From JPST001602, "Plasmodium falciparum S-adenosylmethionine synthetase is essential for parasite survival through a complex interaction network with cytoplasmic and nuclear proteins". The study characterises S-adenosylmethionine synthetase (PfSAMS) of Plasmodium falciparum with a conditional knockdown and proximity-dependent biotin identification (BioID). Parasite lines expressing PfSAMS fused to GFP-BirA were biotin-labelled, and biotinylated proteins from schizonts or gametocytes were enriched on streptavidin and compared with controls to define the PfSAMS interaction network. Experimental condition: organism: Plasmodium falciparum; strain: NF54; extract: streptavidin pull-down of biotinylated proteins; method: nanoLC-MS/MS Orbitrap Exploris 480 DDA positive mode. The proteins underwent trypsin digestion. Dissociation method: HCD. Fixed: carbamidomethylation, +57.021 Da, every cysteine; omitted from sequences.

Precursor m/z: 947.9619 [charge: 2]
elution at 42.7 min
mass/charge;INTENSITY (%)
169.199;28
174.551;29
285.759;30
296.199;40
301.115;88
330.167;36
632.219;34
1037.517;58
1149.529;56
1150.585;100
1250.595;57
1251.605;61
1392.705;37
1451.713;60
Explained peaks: 301.115 [b3]; 1037.517 [y9]; 1150.585 [y10]; 1392.705 [y12]
Candidates:
#1 GNEMAEILSDFPELTTK - strong
Chemical formula: C82H131N19O30S
Calculated mass: 1893.9030 Da
Precursor mass error: +3.3 ppm
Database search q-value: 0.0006
Precursor neutral mass: 1893.909 Da